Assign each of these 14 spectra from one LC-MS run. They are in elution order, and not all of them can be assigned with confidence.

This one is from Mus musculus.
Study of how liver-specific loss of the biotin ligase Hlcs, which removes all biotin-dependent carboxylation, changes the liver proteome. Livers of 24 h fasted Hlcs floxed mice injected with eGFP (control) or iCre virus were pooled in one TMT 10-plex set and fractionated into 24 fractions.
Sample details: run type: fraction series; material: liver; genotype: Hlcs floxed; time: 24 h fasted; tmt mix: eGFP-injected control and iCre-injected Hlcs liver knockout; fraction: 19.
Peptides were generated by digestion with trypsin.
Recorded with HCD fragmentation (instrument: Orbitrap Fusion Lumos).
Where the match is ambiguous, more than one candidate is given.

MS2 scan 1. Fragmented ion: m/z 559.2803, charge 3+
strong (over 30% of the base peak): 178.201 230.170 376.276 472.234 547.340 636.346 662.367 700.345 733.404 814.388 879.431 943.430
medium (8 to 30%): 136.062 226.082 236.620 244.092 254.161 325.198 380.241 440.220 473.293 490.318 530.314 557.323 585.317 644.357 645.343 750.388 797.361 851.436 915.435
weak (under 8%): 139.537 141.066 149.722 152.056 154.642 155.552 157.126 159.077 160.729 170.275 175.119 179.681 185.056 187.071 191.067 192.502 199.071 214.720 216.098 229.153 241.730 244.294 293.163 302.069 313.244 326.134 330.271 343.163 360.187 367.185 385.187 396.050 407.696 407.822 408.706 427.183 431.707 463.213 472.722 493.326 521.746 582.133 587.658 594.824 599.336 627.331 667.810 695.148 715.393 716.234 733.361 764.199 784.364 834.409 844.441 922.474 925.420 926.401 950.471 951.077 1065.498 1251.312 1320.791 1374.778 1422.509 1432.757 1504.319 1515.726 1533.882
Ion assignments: y1 +K[+229.1629] (376.276), y2 +N (490.318), y3 +G (547.340), y4 +D (662.367), y5 +A (733.404), b2 +RP (254.161), b3 +A (325.198), b4 +M[+15.9949] (472.234), b4++ (236.620), b5 +L (585.317), b5++ (293.163), b6 +D (700.345), b7 +N (814.388), b7++ (407.696), b8 +E (943.430), y2-NH3 (473.293), y3-NH3 (530.314), y4-H2O (644.357), y4-NH3 (645.343), y5-H2O (715.393), y6-H2O (844.441), y10-NH3++ (667.810), b6-CH4SO (636.346), b7-CH4SO (750.388), b7-NH3 (797.361), b8-CH4SO (879.431), b8-H2O (925.420), b8-NH3 (926.401), b8-H2O++ (463.213), b9-CH4SO (950.471), b10-CH4SO (1065.498), a5 (557.323), a8 (915.435), int AD-CO (159.077), int AD (187.071), int NE-CO (216.098), int NE-H2O (226.082), int NE (244.092), int LDN (343.163), whole tag (230.170)
Top candidate: RPAM[+15.9949]LDNEADGNK[+229.1629]
Match confidence: very strong
PTMs: oxidation on M4 and a TMT 6/10/11-plex tag on K13
Matched intensity: 72%
Species: Mus musculus
Residues whose order the peaks leave open: R1-P2

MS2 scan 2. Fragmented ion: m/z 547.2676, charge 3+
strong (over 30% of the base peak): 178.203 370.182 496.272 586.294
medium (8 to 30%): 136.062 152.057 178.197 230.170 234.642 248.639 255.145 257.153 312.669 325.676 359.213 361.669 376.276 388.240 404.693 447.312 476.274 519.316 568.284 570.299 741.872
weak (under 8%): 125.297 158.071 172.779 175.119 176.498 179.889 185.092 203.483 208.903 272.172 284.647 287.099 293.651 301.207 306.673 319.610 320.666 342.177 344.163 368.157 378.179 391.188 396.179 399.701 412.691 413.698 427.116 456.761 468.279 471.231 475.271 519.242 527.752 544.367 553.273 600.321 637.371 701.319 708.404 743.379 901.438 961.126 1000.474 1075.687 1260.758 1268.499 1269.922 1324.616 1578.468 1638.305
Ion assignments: y1 +R (175.119), y2 +P (272.172), y5 +P[+15.9949]NS (586.294), y5++ (293.651), y6 +D (701.319), y8 +SL (901.438), b1 +[+229.1629]-E (359.213), b2 +H (496.272), b2++ (248.639), b3++ +Q (312.669), b4++ +D (370.182), b5++ +S (413.698), b7++ +LD (527.752), y2-NH3 (255.145), y3-NH3 (342.177), y5-H2O (568.284), y5-H2O++ (284.647), b4-NH3++ (361.669), b5-H2O++ (404.693), b7-NH3++ (519.242), a2 (468.279), whole tag (230.170)
Top candidate: [+229.1629]-EHQDSLDP[+15.9949]NSPR
Match confidence: moderate

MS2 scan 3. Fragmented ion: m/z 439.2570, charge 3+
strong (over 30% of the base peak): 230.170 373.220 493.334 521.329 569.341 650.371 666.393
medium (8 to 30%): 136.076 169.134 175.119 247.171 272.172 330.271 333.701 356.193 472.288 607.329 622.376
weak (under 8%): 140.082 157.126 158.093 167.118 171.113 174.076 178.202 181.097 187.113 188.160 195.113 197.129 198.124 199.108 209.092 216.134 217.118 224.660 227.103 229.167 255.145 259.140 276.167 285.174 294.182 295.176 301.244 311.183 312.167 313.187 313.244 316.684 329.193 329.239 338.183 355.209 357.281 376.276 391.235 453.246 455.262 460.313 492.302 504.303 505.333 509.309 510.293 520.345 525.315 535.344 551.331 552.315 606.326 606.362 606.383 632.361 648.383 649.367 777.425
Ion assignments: y1 +R (175.119), y2 +T (276.167), y3 +P (373.220), y3++ (187.113), y4 +V (472.288), y5 +P (569.341), y5++ (285.174), y6 +P (666.393), y6++ (333.701), b2 +K[+229.1629]Y (521.329), b3 +E (650.371), y1-NH3 (158.093), y2-NH3 (259.140), y3-H2O (355.209), y3-NH3 (356.193), y4-NH3 (455.262), y5-H2O (551.331), y5-NH3 (552.315), y6-H2O (648.383), y6-NH3 (649.367), y7-H2O (777.425), b2-NH3 (504.303), b3-H2O (632.361), b3-H2O++ (316.684), a1 (330.271), a2 (493.334), a3 (622.376), int PP-CO (167.118), int PV-CO (169.134), int PT-CO (171.113), int PT-H2O (181.097), int PP (195.113), int PV (197.129), int PT (199.108), int EP-H2O (209.092), int EP (227.103), int PPV (294.182), int PPVP (391.235), immonium Y (136.076), whole tag (230.170)
Top candidate: K[+229.1629]YEPPVPTR
Match confidence: weak
Not ruled out: [+229.1629]-KYEPPVPTR (weak)
Localization is not certain.
Species: Mus musculus

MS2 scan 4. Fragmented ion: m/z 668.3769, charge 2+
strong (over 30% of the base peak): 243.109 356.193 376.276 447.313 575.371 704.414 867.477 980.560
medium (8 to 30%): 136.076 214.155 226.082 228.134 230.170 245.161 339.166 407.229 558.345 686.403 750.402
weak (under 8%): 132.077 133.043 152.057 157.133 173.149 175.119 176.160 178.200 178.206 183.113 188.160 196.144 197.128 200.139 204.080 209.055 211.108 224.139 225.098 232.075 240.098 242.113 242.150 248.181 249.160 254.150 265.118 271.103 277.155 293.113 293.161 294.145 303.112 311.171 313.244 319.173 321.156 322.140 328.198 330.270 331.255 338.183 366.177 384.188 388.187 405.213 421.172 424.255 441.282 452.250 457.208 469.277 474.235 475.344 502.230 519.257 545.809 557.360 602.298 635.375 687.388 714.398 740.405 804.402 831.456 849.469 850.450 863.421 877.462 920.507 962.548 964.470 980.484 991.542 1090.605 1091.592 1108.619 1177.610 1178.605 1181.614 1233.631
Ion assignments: y1 +K[+229.1629] (376.276), y2 +A (447.313), y3 +Q (575.371), y4 +E (704.414), y5 +Y (867.477), y6 +L (980.560), y7 +Q (1108.619), b2 +IN (228.134), b3 +Q (356.193), b4 +L (469.277), y3-H2O (557.360), y3-NH3 (558.345), y4-H2O (686.403), y4-NH3 (687.388), y5-H2O (849.469), y5-NH3 (850.450), y6-H2O (962.548), y7-H2O (1090.605), y7-NH3 (1091.592), y7-H2O++ (545.809), b2-NH3 (211.108), b3-H2O (338.183), b3-NH3 (339.166), b4-NH3 (452.250), a2 (200.139), a3 (328.198), a4 (441.282), int QL-CO (214.155), int QL (242.150), int NQ (243.109), int LY-CO (249.160), int YE-CO (265.118), int LY (277.155), int YE (293.113), int QLY (405.213), int YEQ (421.172), int NQLY (519.257), immonium Y (136.076), whole tag (230.170)
Top candidate: INQLYEQAK[+229.1629]
Match confidence: very strong
PTMs: a TMT 6/10/11-plex tag on K9
Matched intensity: 77%
Species: Mus musculus
Residues whose order the peaks leave open: I1-N2

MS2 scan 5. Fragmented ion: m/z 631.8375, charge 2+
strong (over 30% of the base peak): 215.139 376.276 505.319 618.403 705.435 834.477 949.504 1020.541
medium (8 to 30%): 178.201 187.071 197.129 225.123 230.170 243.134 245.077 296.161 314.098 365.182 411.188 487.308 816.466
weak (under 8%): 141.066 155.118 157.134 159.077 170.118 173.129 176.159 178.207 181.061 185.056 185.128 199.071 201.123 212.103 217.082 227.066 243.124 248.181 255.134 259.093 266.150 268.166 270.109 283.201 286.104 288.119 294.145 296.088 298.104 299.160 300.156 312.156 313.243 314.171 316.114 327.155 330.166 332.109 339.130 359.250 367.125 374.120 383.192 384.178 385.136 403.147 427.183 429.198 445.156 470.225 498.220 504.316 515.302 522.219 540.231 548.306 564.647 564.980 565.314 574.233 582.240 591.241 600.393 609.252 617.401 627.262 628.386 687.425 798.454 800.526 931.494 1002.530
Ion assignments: y1 +K[+229.1629] (376.276), y2 +E (505.319), y3 +L (618.403), y4 +S (705.435), y5 +E (834.477), y6 +D (949.504), y7 +A (1020.541), b2 +EL (243.134), b3 +A (314.171), b4 +D (429.198), y1-NH3 (359.250), y2-H2O (487.308), y3-H2O (600.393), y4-H2O (687.425), y5-H2O (816.466), y6-H2O (931.494), y7-H2O (1002.530), b2-H2O (225.123), b3-H2O (296.161), b4-H2O (411.188), b5-H2O (540.231), b6-H2O (627.262), a2 (215.139), int LA-CO (157.134), int AD-CO (159.077), int SL-CO (173.129), int LA (185.128), int AD (187.071), int ES-H2O (199.071), int SL (201.123), int ES (217.082), int DE-H2O (227.066), int DE (245.077), int ADE-H2O (298.104), int LAD (300.156), int ESL-H2O (312.156), int DES-H2O (314.098), int ADE (316.114), int ESL (330.166), int DES (332.109), int ADES (403.147), whole tag (230.170)
Top candidate: ELADESLEK[+229.1629]
Match confidence: very strong
PTMs: a TMT 6/10/11-plex tag on K9
Matched intensity: 85%
Residues whose order the peaks leave open: E1-L2

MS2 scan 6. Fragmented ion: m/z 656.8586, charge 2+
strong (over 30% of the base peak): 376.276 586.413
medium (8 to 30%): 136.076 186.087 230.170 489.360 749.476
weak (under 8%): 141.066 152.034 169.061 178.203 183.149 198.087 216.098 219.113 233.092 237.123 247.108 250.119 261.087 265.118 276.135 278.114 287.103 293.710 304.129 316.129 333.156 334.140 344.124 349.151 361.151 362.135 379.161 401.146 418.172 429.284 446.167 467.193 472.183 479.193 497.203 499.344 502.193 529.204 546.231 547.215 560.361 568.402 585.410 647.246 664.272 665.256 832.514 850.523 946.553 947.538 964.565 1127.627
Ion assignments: y1 +K[+229.1629] (376.276), y2 +I (489.360), y3 +P (586.413), y4 +Y (749.476), y5 +T (850.523), y6 +N (964.565), y7 +Y (1127.627), b2 +GQ (186.087), b3 +Y (349.151), y3-H2O (568.402), y5-H2O (832.514), y6-H2O (946.553), y6-NH3 (947.538), b2-NH3 (169.061), b4-NH3 (446.167), b5-H2O (546.231), b5-NH3 (547.215), int NT-H2O (198.087), int NT (216.098), int TY-CO (237.123), int TY-H2O (247.108), int YN-CO (250.119), int TY (265.118), int YN (278.114), int YNT-H2O (361.151), int YNT (379.161), immonium Y (136.076), whole tag (230.170)
Top candidate: GQYNTYPIK[+229.1629]
Match confidence: very strong
PTMs: a TMT 6/10/11-plex tag on K9
Matched intensity: 83%
Species: Mus musculus
Residues whose order the peaks leave open: G1-Q2

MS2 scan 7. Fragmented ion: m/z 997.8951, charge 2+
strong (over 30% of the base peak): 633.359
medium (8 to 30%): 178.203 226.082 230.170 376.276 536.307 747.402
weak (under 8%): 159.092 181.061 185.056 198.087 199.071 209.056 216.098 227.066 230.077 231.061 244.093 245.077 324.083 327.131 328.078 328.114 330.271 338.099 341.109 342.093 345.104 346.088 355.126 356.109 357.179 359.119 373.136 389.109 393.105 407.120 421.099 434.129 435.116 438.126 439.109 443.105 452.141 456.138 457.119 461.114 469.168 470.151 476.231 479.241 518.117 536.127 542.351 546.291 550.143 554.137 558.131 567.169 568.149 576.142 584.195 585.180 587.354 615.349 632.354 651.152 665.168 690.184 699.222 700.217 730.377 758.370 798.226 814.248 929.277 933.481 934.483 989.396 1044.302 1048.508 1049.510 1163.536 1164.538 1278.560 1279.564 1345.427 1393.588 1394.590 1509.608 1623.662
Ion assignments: y1 +K[+229.1629] (376.276), y2 +C[+57.0215] (536.307), y3 +P (633.359), y4 +N (747.402), y5 +W (933.481), y6 +D (1048.508), y7 +D (1163.536), y8 +D (1278.560), y9 +D (1393.588), b2 +QD (244.093), b3 +E (373.136), y3-H2O (615.349), y4-NH3 (730.377), b2-H2O (226.082), b2-NH3 (227.066), b3-H2O (355.126), b3-NH3 (356.109), b4-H2O (469.168), b4-NH3 (470.151), b5-H2O (584.195), b5-NH3 (585.180), b6-H2O (699.222), b7-H2O (814.248), b8-H2O (929.277), b9-H2O (1044.302), a2 (216.098), int ND (230.077), int DD (231.061), int DE (245.077), int DEN-H2O (341.109), int NDD (345.104), int DDD (346.088), int DEN (359.119), int DDDD (461.114), immonium W (159.092), whole tag (230.170), y5 M+1 (934.483), y7 M+1 (1164.538)
Top candidate: QDENDDDDDWNPC[+57.0215]K[+229.1629]
Match confidence: very strong
PTMs: carbamidomethylation on C13 and a TMT 6/10/11-plex tag on K14
Matched intensity: 73%
Species: Mus musculus
Residues whose order the peaks leave open: Q1-D2, N4-D5

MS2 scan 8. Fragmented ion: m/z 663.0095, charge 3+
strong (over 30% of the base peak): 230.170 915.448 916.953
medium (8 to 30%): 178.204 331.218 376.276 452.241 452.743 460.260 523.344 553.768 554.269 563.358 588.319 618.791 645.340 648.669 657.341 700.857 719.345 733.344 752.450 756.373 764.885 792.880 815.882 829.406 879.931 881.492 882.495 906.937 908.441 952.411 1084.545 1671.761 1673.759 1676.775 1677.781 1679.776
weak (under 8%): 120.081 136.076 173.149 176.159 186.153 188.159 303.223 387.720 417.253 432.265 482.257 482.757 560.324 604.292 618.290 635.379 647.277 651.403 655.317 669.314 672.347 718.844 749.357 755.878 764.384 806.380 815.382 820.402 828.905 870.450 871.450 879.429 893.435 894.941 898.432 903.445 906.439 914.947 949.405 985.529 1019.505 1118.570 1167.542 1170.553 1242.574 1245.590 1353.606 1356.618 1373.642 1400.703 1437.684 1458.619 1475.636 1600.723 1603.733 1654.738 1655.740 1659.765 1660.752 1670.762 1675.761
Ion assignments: y1 +K[+229.1629] (376.276), y2 +F (523.344), y3 +Q (651.403), y4 +T (752.450), y5 +E (881.492), y11++ (764.384), y12++ +E (828.905), b1 +[+229.1629]-T (331.218), b2 +E (460.260), b3 +Q (588.319), b4 +G (645.340), b6 +PQ (870.450), y11-NH3++ (755.878), a1 (303.223), a2 (432.265), a3 (560.324), precursor-NH3+++ (657.341), immonium F (120.081), whole tag (230.170), b6 M+1 (871.450)
Top candidate: [+229.1629]-TEQGPQVDETQFK[+229.1629] with a sodium ion in place of a proton (+21.982 Da) (unlocalised)
Match confidence: strong
Species: Mus musculus

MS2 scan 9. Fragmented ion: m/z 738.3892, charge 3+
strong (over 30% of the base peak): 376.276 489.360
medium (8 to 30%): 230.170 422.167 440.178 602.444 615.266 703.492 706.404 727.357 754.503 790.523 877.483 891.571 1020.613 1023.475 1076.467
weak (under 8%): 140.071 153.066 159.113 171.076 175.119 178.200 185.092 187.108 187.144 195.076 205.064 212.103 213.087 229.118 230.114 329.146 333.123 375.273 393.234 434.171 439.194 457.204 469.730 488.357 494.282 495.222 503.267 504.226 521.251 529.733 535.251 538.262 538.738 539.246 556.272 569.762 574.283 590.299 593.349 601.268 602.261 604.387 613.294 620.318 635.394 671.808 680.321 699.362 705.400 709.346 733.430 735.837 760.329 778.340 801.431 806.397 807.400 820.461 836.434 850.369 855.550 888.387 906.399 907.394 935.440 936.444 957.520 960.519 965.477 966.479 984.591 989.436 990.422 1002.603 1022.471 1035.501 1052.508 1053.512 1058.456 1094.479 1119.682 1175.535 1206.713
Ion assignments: y1 +K[+229.1629] (376.276), y2 +L (489.360), y3 +L (602.444), y4 +T (703.492), y5 +S (790.523), y6 +T (891.571), y7 +E (1020.613), y8 +V (1119.682), y9 +S (1206.713), b2 +QT (230.114), b6 (574.283), b8 +GM[+15.9949] (778.340), b9 +Q (906.399), b11 +TS (1094.479), y7-H2O (1002.603), b2-H2O (212.103), b2-NH3 (213.087), b5-H2O (457.204), b6-H2O (556.272), b7-H2O (613.294), b8-H2O (760.329), b9-H2O (888.387), b10-H2O (989.436), b10-NH3 (990.422), b11-H2O (1076.467), b12-H2O (1175.535), int SV-CO (159.113), int SV (187.108), int GM[+15.9949] (205.064), int VE (229.118), int GM[+15.9949]Q (333.123), int GM[+15.9949]QT (434.171), whole tag (230.170)
Top candidate: QTGSTVGM[+15.9949]QTSVETSTLLK[+229.1629]
Match confidence: very strong
PTMs: oxidation on M8 and a TMT 6/10/11-plex tag on K19
Matched intensity: 53%
Species: Mus musculus
Residues whose order the peaks leave open: Q1-T2, G3-V6, G7-M8

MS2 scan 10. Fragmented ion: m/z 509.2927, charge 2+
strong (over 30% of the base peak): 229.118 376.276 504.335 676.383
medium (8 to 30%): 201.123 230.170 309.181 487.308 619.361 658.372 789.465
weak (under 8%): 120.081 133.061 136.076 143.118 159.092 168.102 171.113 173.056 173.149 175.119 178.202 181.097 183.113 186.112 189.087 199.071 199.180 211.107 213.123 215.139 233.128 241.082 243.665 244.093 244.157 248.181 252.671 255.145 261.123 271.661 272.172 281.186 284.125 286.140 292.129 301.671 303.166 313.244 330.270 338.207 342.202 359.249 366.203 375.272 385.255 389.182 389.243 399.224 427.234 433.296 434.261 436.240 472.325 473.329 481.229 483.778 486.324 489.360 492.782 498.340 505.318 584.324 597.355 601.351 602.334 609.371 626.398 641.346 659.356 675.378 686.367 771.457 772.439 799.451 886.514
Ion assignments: y1 +K[+229.1629] (376.276), y2 +E (505.318), y3 +N (619.361), y4 +G (676.383), y5 +I (789.465), b2 +LD (229.118), b3 +I (342.202), b4 +G (399.224), y1-NH3 (359.249), y2-H2O (487.308), y3-H2O (601.351), y3-NH3 (602.334), y4-H2O (658.372), y4-NH3 (659.356), y5-H2O (771.457), y5-NH3 (772.439), b2-H2O (211.107), a2 (201.123), int IG-CO (143.118), int IG (171.113), int NE (244.093), int DIG (286.140), whole tag (230.170)
Top candidate: LDIGNEK[+229.1629]
Match confidence: very strong
PTMs: a TMT 6/10/11-plex tag on K7
Matched intensity: 61%
Species: Mus musculus
Residues whose order the peaks leave open: L1-D2

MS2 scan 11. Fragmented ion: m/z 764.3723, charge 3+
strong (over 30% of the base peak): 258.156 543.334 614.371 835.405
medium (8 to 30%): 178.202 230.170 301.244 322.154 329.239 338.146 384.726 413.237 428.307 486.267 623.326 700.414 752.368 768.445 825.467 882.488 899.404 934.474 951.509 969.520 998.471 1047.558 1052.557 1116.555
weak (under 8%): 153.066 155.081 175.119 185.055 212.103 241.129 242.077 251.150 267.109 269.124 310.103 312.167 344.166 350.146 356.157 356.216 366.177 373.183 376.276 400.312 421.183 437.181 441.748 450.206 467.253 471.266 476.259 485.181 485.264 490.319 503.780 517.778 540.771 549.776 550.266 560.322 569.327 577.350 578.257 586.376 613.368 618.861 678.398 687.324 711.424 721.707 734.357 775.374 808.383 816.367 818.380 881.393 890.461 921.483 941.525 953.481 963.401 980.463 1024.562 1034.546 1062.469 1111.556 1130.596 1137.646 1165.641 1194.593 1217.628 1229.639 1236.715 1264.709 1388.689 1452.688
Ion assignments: y1 +R (175.119), y2 +M[+31.9898] (338.146), y7 (963.401), y8 +V (1062.469), b1 +[+229.1629]-V (329.239), b2 +V (428.307), b3 +D (543.334), b4 +A (614.371), b5 +P (711.424), b6 +G (768.445), b7 +G (825.467), b8 +G (882.488), b9 +S (969.520), b10 +M[+15.9949] (1116.555), b11 +L (1229.639), b9-H2O (951.509), b10-CH4SO (1052.557), b11-CH4SO (1165.641), b12-CH4SO (1264.709), a1 (301.244), a2 (400.312), a4 (586.376), a9 (941.525), int PGG (212.103), int PGGG (269.124), int PGGGS (356.157), int HLD (366.177), whole tag (230.170)
Top candidate: [+229.1629]-VVDAPGGGSM[+15.9949]LVMEHLDM[+31.9898]R
Match confidence: weak
Not ruled out: [+229.1629]-VVDAPGGGSM[+15.9949]LVM[+31.9898]EHLDMR (very weak)
Localization is not certain.
Species: Mus musculus

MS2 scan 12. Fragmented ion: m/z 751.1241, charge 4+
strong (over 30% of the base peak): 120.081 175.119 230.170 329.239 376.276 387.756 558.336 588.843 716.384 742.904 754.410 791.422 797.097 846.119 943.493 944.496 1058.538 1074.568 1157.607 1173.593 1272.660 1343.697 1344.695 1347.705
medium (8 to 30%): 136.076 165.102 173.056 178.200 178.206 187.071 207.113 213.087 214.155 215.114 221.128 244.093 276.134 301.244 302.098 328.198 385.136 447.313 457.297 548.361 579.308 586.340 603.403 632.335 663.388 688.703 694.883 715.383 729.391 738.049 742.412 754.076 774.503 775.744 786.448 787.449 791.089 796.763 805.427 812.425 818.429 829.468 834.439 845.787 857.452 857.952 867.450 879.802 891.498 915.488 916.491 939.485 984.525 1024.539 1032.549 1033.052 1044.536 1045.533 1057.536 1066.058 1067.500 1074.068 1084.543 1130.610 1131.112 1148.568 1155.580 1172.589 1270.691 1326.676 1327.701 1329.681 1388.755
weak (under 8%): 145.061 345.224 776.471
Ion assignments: y1 +R (175.119), y4 +IK[+229.1629]E (774.503), y4++ (387.756), y8++ (588.843), y10 +PD (1388.755), y10++ (694.883), y16++ (1032.549), y16+++ (688.703), b2 +DG (173.056), b3 +E (302.098), y13-NH3++ (857.452), b4-H2O (385.136), a2 (145.061), immonium F (120.081), immonium Y (136.076), whole tag (230.170), y13-NH3++ M+1 (857.952), y16++ M+1 (1033.052)
Top candidate: DGETFQLM[+15.9949]GLYGREPDLSSDIK[+229.1629]ER
Match confidence: moderate

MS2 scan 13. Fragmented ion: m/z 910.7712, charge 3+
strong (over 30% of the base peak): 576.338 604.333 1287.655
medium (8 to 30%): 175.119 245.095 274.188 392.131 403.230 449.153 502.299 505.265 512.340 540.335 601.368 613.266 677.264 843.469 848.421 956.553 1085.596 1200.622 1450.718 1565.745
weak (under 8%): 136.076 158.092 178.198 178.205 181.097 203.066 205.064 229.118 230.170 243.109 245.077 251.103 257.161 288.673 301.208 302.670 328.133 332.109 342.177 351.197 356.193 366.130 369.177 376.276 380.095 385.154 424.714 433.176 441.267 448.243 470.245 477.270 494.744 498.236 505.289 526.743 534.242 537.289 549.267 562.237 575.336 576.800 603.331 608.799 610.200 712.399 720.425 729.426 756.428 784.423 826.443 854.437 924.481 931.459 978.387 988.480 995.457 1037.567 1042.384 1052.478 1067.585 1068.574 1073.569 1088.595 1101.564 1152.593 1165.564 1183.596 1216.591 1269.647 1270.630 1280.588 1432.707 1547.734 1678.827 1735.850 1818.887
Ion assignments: y1 +R (175.119), y2 +V (274.188), y3 +E (403.230), y4 +V (502.299), y5 +V (601.368), y6 +Q (729.426), y7 +N (843.469), y8 +I (956.553), y9 +E (1085.596), y10 +D (1200.622), y11 +S (1287.655), y12 +Y (1450.718), y13 +D (1565.745), y14 +L (1678.827), y15 +G (1735.850), b1 +[+229.1629]-A (301.208), b2 +M[+15.9949] (448.243), b3 +G (505.265), b4 +V (604.333), b7 +PM[+31.9898]M (995.457), b8 +G (1052.478), b9 +L (1165.564), b10 +D (1280.588), y1-NH3 (158.092), y2-NH3 (257.161), y6-NH3 (712.399), y7-NH3 (826.443), y9-H2O (1067.585), y9-NH3 (1068.574), y10-NH3 (1183.596), y11-H2O (1269.647), y11-NH3 (1270.630), y12-H2O (1432.707), y13-H2O (1547.734), b3-CH4SO (441.267), b4-CH4SO (540.335), b7-CH4SO (931.459), b8-CH4SO (988.480), b9-CH4SO (1101.564), b10-CH4SO (1216.591), a3 (477.270), a4 (576.338), int SD (203.066), int M[+15.9949]G (205.064), int LD (229.118), int NQ (243.109), int DE (245.077), int YS (251.103), int SDE (332.109), int NQV (342.177), int INQ (356.193), int DYS (366.130), int PM[+31.9898]M (392.131), int PM[+31.9898]MG (449.153), int PM[+31.9898]MGL (562.237), int PM[+31.9898]MGLD (677.264), immonium Y (136.076), whole tag (230.170)
Top candidate: [+229.1629]-AM[+15.9949]GVPM[+31.9898]MGLDYSDEINQVVEVR
Match confidence: weak
Not ruled out: [+229.1629]-AM[+15.9949]GVPMM[+31.9898]GLDYSDEINQVVEVR (weak)
Localization is not certain.
Species: Mus musculus

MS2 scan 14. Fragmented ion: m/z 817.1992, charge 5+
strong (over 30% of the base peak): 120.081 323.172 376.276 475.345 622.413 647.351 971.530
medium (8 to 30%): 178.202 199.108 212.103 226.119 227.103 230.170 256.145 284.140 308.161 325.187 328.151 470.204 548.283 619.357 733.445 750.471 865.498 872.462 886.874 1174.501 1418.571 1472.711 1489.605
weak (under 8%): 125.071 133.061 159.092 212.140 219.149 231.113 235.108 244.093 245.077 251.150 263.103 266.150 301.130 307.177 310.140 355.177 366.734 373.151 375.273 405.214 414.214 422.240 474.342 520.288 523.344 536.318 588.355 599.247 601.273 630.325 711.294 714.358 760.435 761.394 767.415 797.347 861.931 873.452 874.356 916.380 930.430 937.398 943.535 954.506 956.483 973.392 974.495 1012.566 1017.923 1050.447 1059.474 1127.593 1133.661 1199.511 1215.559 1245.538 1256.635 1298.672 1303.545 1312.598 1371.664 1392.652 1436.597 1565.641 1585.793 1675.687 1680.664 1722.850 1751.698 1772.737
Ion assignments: y1 +K[+229.1629] (376.276), y2 +V (475.345), y3 +F (622.413), y4 +Q (750.471), y5 +D (865.498), y6 +F (1012.566), y7 +D (1127.593), y8 +E (1256.635), y9 +D (1371.664), y10 +T (1472.711), y11 +L (1585.793), y12 +H (1722.850), y12++ (861.931), y19++ (1215.559), y22++ +PWA (1392.652), b2 +NP (212.103), b3 +L (325.187), b4 +P (422.240), b6 +PQ (647.351), b8 +PQ (872.462), b9 +V (971.530), b12 +PET (1298.672), y4-NH3 (733.445), b3-H2O (307.177), b3-NH3 (308.161), b4-NH3 (405.214), b6-NH3 (630.325), b9-NH3 (954.506), a6 (619.357), a9 (943.535), int TP (199.108), int PQ (226.119), int PE (227.103), int DF-CO (235.108), int DQ (244.093), int DE (245.077), int HL (251.150), int PW-CO (256.145), int DF (263.103), int PW (284.140), int YH (301.130), int PET-H2O (310.140), int PPQ (323.172), int PET (328.151), int PWA (355.177), int WAD (373.151), int YHL (414.214), int PWAD (470.204), int PPQPQ (548.283), int PWADE (599.247), immonium F (120.081), immonium W (159.092), whole tag (230.170)
Top candidate: NPLPPQPQVPETPWADEGGSVYHLTDEDFDQFVK[+229.1629]
Match confidence: very strong
PTMs: a TMT 6/10/11-plex tag on K34
Matched intensity: 78%
Species: Mus musculus
Residues whose order the peaks leave open: N1-P2, P5-Q6, P7-Q8, P10-T12, P13-A15, D16-Y22